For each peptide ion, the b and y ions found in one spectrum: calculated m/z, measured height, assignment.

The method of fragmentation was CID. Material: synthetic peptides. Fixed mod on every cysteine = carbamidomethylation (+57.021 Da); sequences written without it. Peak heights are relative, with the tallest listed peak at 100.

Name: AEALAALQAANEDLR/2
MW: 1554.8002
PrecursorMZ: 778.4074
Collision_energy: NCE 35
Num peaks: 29
272.124 15 b3
288.203 22 y2
385.208 6 b4
403.230 20 y3
456.245 13 b5
458.728 1 y8²⁺
515.270 1 y9²⁺
527.282 35 b6
532.273 28 y4
586.307 1 y11²⁺
640.366 62 b7
642.849 8 y12²⁺
646.315 87 y5
678.367 10 y13²⁺
717.353 91 y6
768.425 45 b8
788.390 100 y7
839.462 64 b9
910.499 64 b10
916.448 100 y8
1024.542 22 b11
1029.532 64 y9
1100.569 48 y10
1153.585 25 b12
1171.607 26 y11
1268.612 14 b13
1284.691 14 y12
1355.728 1 y13
1381.696 15 b14

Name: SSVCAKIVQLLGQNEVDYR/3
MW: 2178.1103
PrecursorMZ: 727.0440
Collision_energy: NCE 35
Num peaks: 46
227.108 2 y3²⁺
274.140 1 b3
338.182 25 y2
341.164 6 y5²⁺
373.697 2 b7²⁺
398.185 1 y6²⁺
423.231 1 b8²⁺
434.170 3 b4
453.209 26 y3
462.215 7 y7²⁺
487.260 11 b9²⁺
490.725 8 y8²⁺
505.208 4 b5
543.802 61 b10²⁺
547.267 11 y9²⁺
552.278 23 y4
600.344 59 b11²⁺
603.809 9 y10²⁺
628.855 8 b12²⁺
633.302 6 b6
667.839 6 y11²⁺
681.320 19 y5
692.884 18 b13²⁺
717.373 12 y12²⁺
746.387 3 b7
749.906 16 b14²⁺
773.915 9 y13²⁺
795.363 26 y6
814.427 21 b15²⁺
837.962 2 y14²⁺
845.455 27 b8
863.961 30 b16²⁺
873.481 9 y15²⁺
921.475 13 b17²⁺
923.422 16 y7
973.514 12 b9
980.443 100 y8
1003.007 25 b18²⁺
1003.030 25 y17²⁺
1046.546 1 y18²⁺
1086.598 14 b10
1093.527 8 y9
1199.682 10 b11
1206.611 2 y10
1256.703 4 b12
1334.670 1 y11

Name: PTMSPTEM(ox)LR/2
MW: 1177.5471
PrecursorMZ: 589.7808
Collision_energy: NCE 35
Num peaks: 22
175.119 1 y1
199.108 12 b2
288.203 3 y2
330.148 7 b3
333.168 1 y5²⁺
381.694 10 y6²⁺
417.180 32 b4
425.210 4 y7²⁺
435.238 6 y3
490.731 6 y8²⁺
514.233 4 b5
541.254 5 y9²⁺
564.281 3 y4
615.281 1 b6
665.329 3 y5
744.323 4 b7
762.381 100 y6
849.413 60 y7
891.359 2 b8
980.454 64 y8
1004.443 2 b9
1081.502 11 y9

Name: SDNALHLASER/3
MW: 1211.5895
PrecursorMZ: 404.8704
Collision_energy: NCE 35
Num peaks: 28
175.119 12 y1
196.100 1 y3²⁺
203.066 24 b2
231.619 1 y4²⁺
288.161 2 y5²⁺
304.162 1 y2
317.109 2 b3
319.648 3 b6²⁺
356.690 10 y6²⁺
376.190 2 b7²⁺
388.146 8 b4
391.194 12 y3
411.709 1 b8²⁺
413.233 18 y7²⁺
448.751 21 y8²⁺
455.225 1 b9²⁺
462.231 8 y4
501.230 1 b5
505.773 100 y9²⁺
519.746 1 b10²⁺
563.286 22 y10²⁺
575.315 8 y5
638.289 2 b6
712.374 3 y6
751.373 1 b7
822.410 1 b8
825.458 1 y7
896.495 1 y8

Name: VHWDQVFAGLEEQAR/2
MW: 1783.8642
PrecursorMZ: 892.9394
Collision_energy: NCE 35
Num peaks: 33
374.215 4 y3
401.706 1 y7²⁺
423.214 15 b3
437.225 1 y8²⁺
492.240 1 b8²⁺
503.257 10 y4
538.241 10 b4
560.293 1 y10²⁺
577.293 1 b10²⁺
624.323 1 y11²⁺
632.300 22 y5
666.299 15 b5
706.336 1 b12²⁺
745.384 10 y6
765.368 51 b6
770.365 1 b13²⁺
774.876 5 y13²⁺
802.405 65 y7
843.405 31 y14²⁺
873.442 47 y8
912.436 21 b7
983.473 43 b8
1020.511 100 y9
1040.495 8 b9
1119.579 31 y10
1153.579 18 b10
1247.638 27 y11
1282.621 11 b11
1362.665 35 y12
1411.664 5 b12
1539.723 3 b13
1548.744 79 y13
1610.760 5 b14

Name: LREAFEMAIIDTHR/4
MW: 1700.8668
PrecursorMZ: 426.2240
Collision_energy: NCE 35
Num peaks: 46
138.413 1 y3³⁺
175.119 7 y1
200.121 3 b3²⁺
207.116 7 y3²⁺
214.450 1 y5³⁺
235.640 3 b4²⁺
252.145 3 y6³⁺
264.630 3 y4²⁺
270.192 7 b2
275.824 11 y7³⁺
309.174 16 b5²⁺
312.178 8 y2
319.504 34 y8³⁺
321.172 26 y5²⁺
362.518 12 y9³⁺
373.695 53 b6²⁺
377.714 57 y6²⁺
399.235 22 b3
411.541 22 y10³⁺
413.226 100 y3
413.233 100 y7²⁺
435.220 1 y11³⁺
439.215 15 b7²⁺
470.272 16 b4
474.734 12 b8²⁺
478.234 1 y12³⁺
478.753 71 y8²⁺
509.926 5 b13³⁺
528.253 9 y4
530.268 7 y13³⁺
531.276 5 b9²⁺
543.274 50 y9²⁺
587.818 2 b10²⁺
616.808 3 y10²⁺
617.341 21 b5
641.337 6 y5
645.332 2 b11²⁺
652.327 1 y11²⁺
716.848 1 y12²⁺
746.383 17 b6
754.421 3 y6
764.385 1 b13²⁺
825.458 1 y7
877.424 2 b7
948.461 1 b8
1061.545 1 b9

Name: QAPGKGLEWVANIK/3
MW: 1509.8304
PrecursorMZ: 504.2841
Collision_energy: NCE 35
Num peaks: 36
147.113 1 y1
200.103 3 b2
223.142 1 y4²⁺
260.197 1 y2
270.150 1 b6²⁺
272.676 3 y5²⁺
297.156 1 b3
326.692 1 b7²⁺
354.177 1 b4
365.716 9 y6²⁺
374.240 3 y3
391.214 1 b8²⁺
430.237 2 y7²⁺
445.277 22 y4
482.272 3 b5
484.253 2 b9²⁺
515.290 1 y9²⁺
533.788 1 b10²⁺
539.294 1 b6
544.345 13 y5
569.306 1 b11²⁺
579.338 1 y10²⁺
607.848 8 y11²⁺
626.328 1 b12²⁺
652.378 1 b7
656.375 100 y12²⁺
682.870 3 b13²⁺
691.893 2 y13²⁺
730.425 14 y6
781.420 1 b8
859.467 3 y7
967.500 1 b9
972.551 1 y8
1029.573 1 y9
1066.568 1 b10
1137.605 1 b11

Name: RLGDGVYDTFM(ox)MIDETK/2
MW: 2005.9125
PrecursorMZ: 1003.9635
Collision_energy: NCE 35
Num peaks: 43
327.214 4 b3
377.203 11 y3
442.241 94 b4
489.238 4 b9²⁺
492.230 20 y4
499.262 2 b5
562.772 1 b10²⁺
566.257 3 y9²⁺
598.331 12 b6
605.314 16 y5
623.770 2 y10²⁺
636.290 5 b11²⁺
701.810 3 b12²⁺
705.302 7 y11²⁺
736.355 10 y6
754.836 3 y12²⁺
758.352 16 b13²⁺
761.394 16 b7
783.347 11 y13²⁺
815.866 6 b14²⁺
869.371 72 y15²⁺
876.421 100 b8
880.387 6 b15²⁺
883.390 17 y7
925.913 9 y16²⁺
930.911 13 b16²⁺
977.469 20 b9
1030.458 6 y8
1124.537 12 b10
1131.506 53 y9
1246.533 6 y10
1271.573 13 b11
1402.613 10 b12
1409.596 5 y11
1508.665 1 y12
1515.697 12 b13
1565.686 51 y13
1630.724 20 b14
1680.713 1 y14
1737.735 1 y15
1759.767 11 b15
1850.819 1 y16
1860.814 3 b16

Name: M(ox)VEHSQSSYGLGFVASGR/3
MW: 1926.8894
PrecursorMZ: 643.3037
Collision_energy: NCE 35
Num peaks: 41
232.140 13 y2
245.143 4 y5²⁺
247.111 2 b2
257.110 2 b4²⁺
318.677 3 y6²⁺
319.172 51 y3
347.188 3 y7²⁺
376.154 2 b3
390.210 52 y4
403.730 6 y8²⁺
408.171 4 b7²⁺
432.240 8 y9²⁺
489.278 31 y5
513.213 8 b4
557.288 15 y11²⁺
561.730 26 b10²⁺
600.245 24 b5
618.272 100 b11²⁺
636.346 33 y6
646.782 1 b12²⁺
664.833 3 y13²⁺
693.368 56 y7
720.317 33 b13²⁺
728.303 8 b6
769.851 27 b14²⁺
805.369 87 b15²⁺
806.452 39 y8
815.335 9 b7
841.400 13 y16²⁺
848.885 39 b16²⁺
863.473 18 y9
877.396 10 b17²⁺
890.934 3 y17²⁺
902.367 5 b8
1026.537 5 y10
1065.431 6 b9
1113.569 2 y11
1122.452 10 b10
1200.601 1 y12
1235.536 1 b11
1292.558 1 b12

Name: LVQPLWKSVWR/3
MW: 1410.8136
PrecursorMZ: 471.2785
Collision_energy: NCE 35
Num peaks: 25
175.119 1 y1
181.103 1 y2²⁺
213.160 12 b2
230.637 1 y3²⁺
274.153 1 y4²⁺
338.200 1 y5²⁺
341.218 4 b3
361.198 1 y2
431.240 1 y6²⁺
438.271 1 b4
460.267 1 y3
487.782 1 y7²⁺
526.319 1 b9²⁺
536.309 20 y8²⁺
547.299 2 y4
551.355 1 b5
600.338 100 y9²⁺
649.872 9 y10²⁺
675.394 1 y5
737.434 1 b6
861.473 1 y6
865.529 1 b7
952.561 1 b8
974.557 1 y7
1071.610 1 y8

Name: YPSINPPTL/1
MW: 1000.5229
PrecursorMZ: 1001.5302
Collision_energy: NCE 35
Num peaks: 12
330.202 7 y3
348.155 1 b3
427.255 100 y4
461.239 1 b4
541.298 16 y5
575.282 20 b5
654.382 3 y6
672.335 5 b6
741.414 1 y7
769.388 1 b7
838.467 3 y8
870.436 9 b8